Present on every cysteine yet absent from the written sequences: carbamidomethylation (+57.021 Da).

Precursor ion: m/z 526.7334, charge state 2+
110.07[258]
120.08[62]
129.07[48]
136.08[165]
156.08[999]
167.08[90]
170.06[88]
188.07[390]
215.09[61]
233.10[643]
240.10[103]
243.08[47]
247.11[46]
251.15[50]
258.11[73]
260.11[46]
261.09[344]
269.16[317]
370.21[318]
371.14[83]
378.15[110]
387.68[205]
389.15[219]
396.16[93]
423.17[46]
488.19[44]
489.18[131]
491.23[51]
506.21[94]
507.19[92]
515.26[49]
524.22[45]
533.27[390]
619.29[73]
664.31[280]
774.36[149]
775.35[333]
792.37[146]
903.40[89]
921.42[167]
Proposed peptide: MEQMYTLH (99%)
Chemical formula: C45H69N11O14S2
Monoisotopic mass: 1051.4467 Da
Mass error: +5.3 ppm
Explained intensity: 82%
Protein: Rho guanine nucleotide exchange factor 16 (ARHGEF16, Q5VV41)
Location: 475-482
Neutral mass: 1051.452 Da
Order not fixed by the main ion series: none
Peak assignments:
110.07[258] imm. H
120.08[62] n/a
129.07[48] n/a
136.08[165] imm. Y
156.08[999] y1
167.08[90] n/a
170.06[88] n/a
188.07[390] n/a
215.09[61] n/a
233.10[643] a2
240.10[103] int EQ-18
243.08[47] b2-18
247.11[46] n/a
251.15[50] y2-18
258.11[73] int EQ
260.11[46] int QM
261.09[344] b2
269.16[317] y2
370.21[318] y3
371.14[83] b3-18
378.15[110] int MYT-18
387.68[205] y6-18^2+
389.15[219] b3
396.16[93] int MYT
423.17[46] int QMY
488.19[44] n/a
489.18[131] n/a
491.23[51] n/a
506.21[94] n/a
507.19[92] n/a
515.26[49] y4-18
524.22[45] int QMYT
533.27[390] y4
619.29[73] n/a
664.31[280] y5
774.36[149] y6-18
775.35[333] y6-17
792.37[146] y6
903.40[89] y7-18
921.42[167] y7

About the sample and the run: Sample from Homo sapiens. Spectra were acquired by HCD fragmentation.